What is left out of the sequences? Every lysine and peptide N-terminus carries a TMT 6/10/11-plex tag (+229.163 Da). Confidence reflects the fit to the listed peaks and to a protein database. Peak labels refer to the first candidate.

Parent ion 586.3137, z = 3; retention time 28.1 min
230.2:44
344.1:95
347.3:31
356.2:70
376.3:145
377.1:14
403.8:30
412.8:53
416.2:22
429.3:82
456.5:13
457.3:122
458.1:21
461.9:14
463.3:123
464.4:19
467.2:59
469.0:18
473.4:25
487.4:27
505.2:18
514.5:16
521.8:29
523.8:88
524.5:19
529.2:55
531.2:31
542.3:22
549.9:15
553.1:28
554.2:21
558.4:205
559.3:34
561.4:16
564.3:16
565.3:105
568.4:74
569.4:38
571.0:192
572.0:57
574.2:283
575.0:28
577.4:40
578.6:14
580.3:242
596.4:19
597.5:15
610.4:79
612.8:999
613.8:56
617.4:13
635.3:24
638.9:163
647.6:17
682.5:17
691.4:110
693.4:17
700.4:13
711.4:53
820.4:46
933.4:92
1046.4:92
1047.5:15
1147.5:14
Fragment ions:
- 356.2: y4(2+)
- 376.3: y1
- 377.1: y1 M+1
- 403.8: y5-H2O(2+)
- 412.8: y5(2+)
- 463.3: y2
- 464.4: y2 M+1
- 467.2: b6(2+)
- 523.8: b7(2+)
- 565.3: b8-H2O(2+)
- 574.2: b8(2+)
- 580.3: p-H2O(3+)
- 610.4: y3
- 638.9: b9-H2O(2+)
- 691.4: b10(2+)
- 711.4: y4
- 820.4: b5
- 933.4: b6
- 1046.4: b7
- 1047.5: b7 M+1
- 1147.5: b8
Candidate: GW(+31.99)DEALLTM(+15.99)SK (confidence 0.85) / something unlisted (confidence 0.15)
Mods: dioxidation on W2 and oxidation on M9 | Molecular formula: C71[13C]8H127N15[15N]2O25S | Theoretical neutral mass: 1755.9119 Da | Mass error: +4.2 ppm | Explained intensity: 41% | Bonds covered: 6 of 10 | From protein: Peptidyl-prolyl cis-trans isomerase FKBP3 (FKBP3, Q00688) | Protein positions: 174-184 | Species: Homo sapiens

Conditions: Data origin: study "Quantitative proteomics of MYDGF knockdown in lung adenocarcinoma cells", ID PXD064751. Organism(s): Homo sapiens. Proteins were subjected to digestion with trypsin. Fragmentation: CID; instrument: Orbitrap Fusion Lumos. Fragment tolerance: 0.5 m/z.